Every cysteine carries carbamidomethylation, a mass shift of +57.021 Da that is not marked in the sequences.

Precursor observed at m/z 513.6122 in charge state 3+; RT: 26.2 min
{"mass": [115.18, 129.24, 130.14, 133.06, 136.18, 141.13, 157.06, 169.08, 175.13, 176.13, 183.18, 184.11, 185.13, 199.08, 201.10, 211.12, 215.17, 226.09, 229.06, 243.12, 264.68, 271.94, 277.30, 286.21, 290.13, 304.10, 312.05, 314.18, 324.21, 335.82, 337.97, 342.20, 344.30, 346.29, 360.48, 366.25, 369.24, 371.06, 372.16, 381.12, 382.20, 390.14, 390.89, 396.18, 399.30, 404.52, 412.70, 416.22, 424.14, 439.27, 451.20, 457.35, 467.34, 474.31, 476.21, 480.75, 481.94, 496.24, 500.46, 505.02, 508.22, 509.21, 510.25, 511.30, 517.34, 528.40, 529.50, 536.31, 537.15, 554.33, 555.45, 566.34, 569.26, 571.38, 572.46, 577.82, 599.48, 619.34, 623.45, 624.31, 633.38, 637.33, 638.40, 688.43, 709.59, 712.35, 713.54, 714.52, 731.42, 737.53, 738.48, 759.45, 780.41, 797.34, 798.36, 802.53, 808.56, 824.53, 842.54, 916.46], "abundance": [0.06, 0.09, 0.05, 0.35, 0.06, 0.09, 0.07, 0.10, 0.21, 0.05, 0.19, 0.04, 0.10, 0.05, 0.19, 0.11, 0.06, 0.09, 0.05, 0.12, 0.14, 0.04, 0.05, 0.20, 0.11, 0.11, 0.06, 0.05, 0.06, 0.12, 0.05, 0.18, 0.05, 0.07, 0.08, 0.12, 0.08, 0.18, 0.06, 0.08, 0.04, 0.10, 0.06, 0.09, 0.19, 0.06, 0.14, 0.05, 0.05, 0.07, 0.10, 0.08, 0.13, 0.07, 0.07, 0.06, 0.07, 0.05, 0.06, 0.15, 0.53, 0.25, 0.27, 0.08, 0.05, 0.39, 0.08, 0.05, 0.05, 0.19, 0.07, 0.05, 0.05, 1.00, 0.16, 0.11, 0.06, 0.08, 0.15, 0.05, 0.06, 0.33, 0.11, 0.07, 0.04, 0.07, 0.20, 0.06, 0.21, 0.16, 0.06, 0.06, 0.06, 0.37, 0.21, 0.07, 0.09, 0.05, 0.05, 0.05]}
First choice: NKVPALNACPQK[+43.0058]R
P(correct): 90%
PTMs: carbamylation on K12
Formula: C64H111N23O19S
Monoisotopic mass: 1537.8147 Da
Share of listed intensity explained: 33%
Backbone bonds with an ion: 11 of 12
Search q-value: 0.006
Protein match: Small ribosomal subunit protein uS12 (rpsL, A9W4P6)
Organism: Methylorubrum extorquens
Precursor neutral mass: 1537.815 Da
Residues the ladder does not order: N1-K2
Interpreted peaks: y1+ = 175.13, a2+ = 215.17, b2+ = 243.12, y4++ = 286.21, b3-H2O+ = 324.21, b3+ = 342.20, y2+ = 346.29, y5++ = 366.25, b7++ = 369.24, b4+ = 439.27, y3+ = 474.31, b5+ = 510.25, b5+ isotope = 511.30, y4-NH3+ = 554.33, y4-NH3+ isotope = 555.45, y4+ = 571.38, y4+ isotope = 572.46, y10++ = 599.48, b6+ = 623.45, b6+ isotope = 624.31, y5+ = 731.42, b7+ = 737.53, b7+ isotope = 738.48, y6+ = 802.53, b8+ = 808.56, y7+ = 916.46

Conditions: Sampled organism(s): Methylorubrum extorquens PA1. Conditions of this sample: strain: PA1; material: bacterial cells. Peptides were produced with trypsin as the protease. Instrument = Orbitrap Fusion; fragmentation = HCD. MS2 resolution: low (0.5 m/z tolerance).